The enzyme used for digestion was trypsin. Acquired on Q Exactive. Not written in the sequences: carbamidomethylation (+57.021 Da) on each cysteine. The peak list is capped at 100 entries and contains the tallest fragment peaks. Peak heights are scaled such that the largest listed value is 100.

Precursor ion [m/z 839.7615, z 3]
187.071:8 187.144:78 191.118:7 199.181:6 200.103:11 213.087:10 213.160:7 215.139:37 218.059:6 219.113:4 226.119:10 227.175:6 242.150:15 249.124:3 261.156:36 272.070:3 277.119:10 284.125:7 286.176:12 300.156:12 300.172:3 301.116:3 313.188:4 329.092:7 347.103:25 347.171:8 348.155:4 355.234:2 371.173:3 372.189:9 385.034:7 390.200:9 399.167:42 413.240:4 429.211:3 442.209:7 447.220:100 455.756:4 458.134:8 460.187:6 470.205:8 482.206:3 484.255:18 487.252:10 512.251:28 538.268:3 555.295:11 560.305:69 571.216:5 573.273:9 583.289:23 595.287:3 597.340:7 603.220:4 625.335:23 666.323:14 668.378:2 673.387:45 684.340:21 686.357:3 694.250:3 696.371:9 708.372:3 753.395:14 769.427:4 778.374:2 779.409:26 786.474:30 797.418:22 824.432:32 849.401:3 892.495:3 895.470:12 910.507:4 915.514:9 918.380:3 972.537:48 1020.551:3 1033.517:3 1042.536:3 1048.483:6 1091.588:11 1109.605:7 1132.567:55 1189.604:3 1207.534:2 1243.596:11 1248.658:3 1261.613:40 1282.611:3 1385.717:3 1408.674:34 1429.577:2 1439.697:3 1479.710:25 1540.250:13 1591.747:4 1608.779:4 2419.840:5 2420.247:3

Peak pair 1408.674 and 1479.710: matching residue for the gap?
The difference is 71.036, which corresponds to alanine (A), residue mass 71.037.

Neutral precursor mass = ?
2516.263 Da, calculated as (m/z − 1.00728) × 3.

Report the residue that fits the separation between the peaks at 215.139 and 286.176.
With a residue mass of 71.037, alanine (A) matches the gap of 71.037.

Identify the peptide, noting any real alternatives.
TIAPDWILQAFECGELLIGENK [confident]

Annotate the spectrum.
int GE (187.071), a2 (187.144), int AF-CO (191.118), int IL-CO (199.181), int QA (200.103), int PD (213.087), b2 (215.139), int CG (218.059), int AF (219.113), int IL (227.175), int LQ (242.150), int FE-CO (249.124), y2 (261.156), int FE (277.119), int APD (284.125), b3 (286.176), int GEL (300.156), int WI (300.172), int GEN (301.116), int LQA (313.188), int ECG-H2O (329.092), int ECG (347.103), int QAF (347.171), int AFE (348.155), int ILQ (355.234), y3-H2O (372.189), y3 (390.200), int PDW (399.167), int GELL (413.240), y4-H2O (429.211), y4 (447.220), int CGEL (460.187), int APDW (470.205), int PDWI (512.251), y5 (560.305), int PDWIL (625.335), b6-H2O (666.323), y6 (673.387), b6 (684.340), int PDWILQ (753.395), a7 (769.427), b7-H2O (779.409), y7 (786.474), b7 (797.418), b8-H2O (892.495), b8 (910.507), y8 (915.514), y9 (972.537), b9-H2O (1020.551), b10-H2O (1091.588), b10 (1109.605), y10 (1132.567), y11-H2O (1243.596), y11 (1261.613), b12 (1385.717), y12 (1408.674), y13 (1479.710)

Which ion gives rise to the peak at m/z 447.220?
The ion observed at m/z 447.220 is y4. It represents the last 4 residues (GENK), charge 1+.